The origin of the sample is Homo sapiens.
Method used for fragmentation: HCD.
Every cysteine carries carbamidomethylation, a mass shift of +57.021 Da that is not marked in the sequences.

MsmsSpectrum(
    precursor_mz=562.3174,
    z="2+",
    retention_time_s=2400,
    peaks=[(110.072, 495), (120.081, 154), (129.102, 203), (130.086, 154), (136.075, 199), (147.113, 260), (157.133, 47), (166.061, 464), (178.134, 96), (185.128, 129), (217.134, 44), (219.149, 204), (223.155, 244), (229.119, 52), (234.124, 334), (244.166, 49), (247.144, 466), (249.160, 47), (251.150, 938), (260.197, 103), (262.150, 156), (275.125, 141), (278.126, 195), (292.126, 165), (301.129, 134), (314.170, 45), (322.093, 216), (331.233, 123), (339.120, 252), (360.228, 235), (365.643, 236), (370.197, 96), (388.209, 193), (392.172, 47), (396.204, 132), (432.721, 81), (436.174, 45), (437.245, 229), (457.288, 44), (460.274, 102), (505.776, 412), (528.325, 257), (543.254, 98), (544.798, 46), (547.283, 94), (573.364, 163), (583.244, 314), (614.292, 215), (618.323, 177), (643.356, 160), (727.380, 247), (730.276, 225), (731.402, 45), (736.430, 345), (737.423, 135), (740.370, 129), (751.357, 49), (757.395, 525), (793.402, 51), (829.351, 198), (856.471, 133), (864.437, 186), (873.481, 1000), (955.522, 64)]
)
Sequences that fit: {"IHHYLEALK": "99%"}
Modifications: none
Theoretical neutral mass: 1122.6186 Da
Backbone bonds with an ion: 8 of 8
Protein's organism: Homo sapiens
Order taken from the database: none
Peak annotations: {"110.07": "immonium H", "129.10": "y1-H2O", "130.09": "y1-NH3", "136.08": "immonium Y", "147.11": "y1", "157.13": "internal AL-CO", "185.13": "internal AL", "223.16": "a2", "251.15": "b2", "260.20": "y2", "275.13": "internal HH", "301.13": "internal HY", "314.17": "internal LEA", "331.23": "y3", "370.20": "b3-H2O", "388.21": "b3", "432.72": "b7++", "437.25": "y7++", "460.27": "y4", "505.78": "y8++", "543.25": "internal HYLE", "573.36": "y5", "736.43": "y6", "793.40": "b6", "864.44": "b7", "873.48": "y7"}